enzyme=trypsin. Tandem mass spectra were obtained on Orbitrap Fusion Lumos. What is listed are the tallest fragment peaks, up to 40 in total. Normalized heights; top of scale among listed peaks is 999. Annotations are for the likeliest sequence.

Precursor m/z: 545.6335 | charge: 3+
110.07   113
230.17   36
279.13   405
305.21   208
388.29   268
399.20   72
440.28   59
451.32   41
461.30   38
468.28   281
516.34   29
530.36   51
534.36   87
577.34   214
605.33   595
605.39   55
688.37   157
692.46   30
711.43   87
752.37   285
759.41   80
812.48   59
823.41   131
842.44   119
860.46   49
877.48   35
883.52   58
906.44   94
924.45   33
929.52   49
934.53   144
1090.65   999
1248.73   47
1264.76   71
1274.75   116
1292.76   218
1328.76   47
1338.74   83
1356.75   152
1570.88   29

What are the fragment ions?
279.13,y2 +PY
711.43,y3 +K(tmtpro)
812.48,y4 +T
883.52,y5 +A
468.28,b1 +(tmtpro)-Y
605.33,b2 +H
752.37,b3 +M(ox)
823.41,b4 +A
924.45,b5 +T
1356.75,b6 +K(tmtpro)
688.37,b3-CH4SO
759.41,b4-CH4SO
860.46,b5-CH4SO
906.44,b5-H2O
1292.76,b6-CH4SO
1338.74,b6-H2O
440.28,a1
577.34,a2
1328.76,a6
516.34,int(TK(tmtpro)-H2O)
530.36,int(K(tmtpro)P)
534.36,int(TK(tmtpro))
605.39,int(ATK(tmtpro))
110.07,immonium H
305.21,cleaved tag

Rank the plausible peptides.
(tmtpro)-YHM(ox)ATK(tmtpro)PY [99%]